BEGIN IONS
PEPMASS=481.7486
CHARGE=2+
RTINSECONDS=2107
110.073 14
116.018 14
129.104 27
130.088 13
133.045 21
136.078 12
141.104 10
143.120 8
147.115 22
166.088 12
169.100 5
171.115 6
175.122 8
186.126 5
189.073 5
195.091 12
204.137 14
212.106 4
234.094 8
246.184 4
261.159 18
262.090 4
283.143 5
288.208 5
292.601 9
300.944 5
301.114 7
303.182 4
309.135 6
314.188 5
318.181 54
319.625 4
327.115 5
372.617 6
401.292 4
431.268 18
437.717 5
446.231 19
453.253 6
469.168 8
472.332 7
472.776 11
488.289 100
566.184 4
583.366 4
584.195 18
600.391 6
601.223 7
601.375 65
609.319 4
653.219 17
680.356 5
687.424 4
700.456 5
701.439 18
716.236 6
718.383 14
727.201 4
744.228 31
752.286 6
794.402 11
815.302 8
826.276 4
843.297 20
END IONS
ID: APNAMMTVK (0.90)
Modified residues: none
Precursor mass error: +10.5 ppm
Cleavages seen: 6 of 8
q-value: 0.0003
Measured neutral mass: 961.483 Da
Peak identities: 129.104 [y1-H2O], 147.115 [y1], 446.231 [y8++], 130.088 [y1-NH3], 794.402 [y7], 141.104 [a2], 680.356 [y6], 283.143 [b3], 437.717 [y8-NH3++], 169.100 [b2], 246.184 [y2], 609.319 [y5]

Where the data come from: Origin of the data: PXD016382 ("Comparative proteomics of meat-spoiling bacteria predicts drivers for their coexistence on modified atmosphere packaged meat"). Recorded for this sample: material: bacterial cells; medium: meat simulation medium; time: exponential growth phase. Enzyme used for proteolysis: trypsin. The instrument in this experiment was Q Exactive HF-X; ions were fragmented by HCD.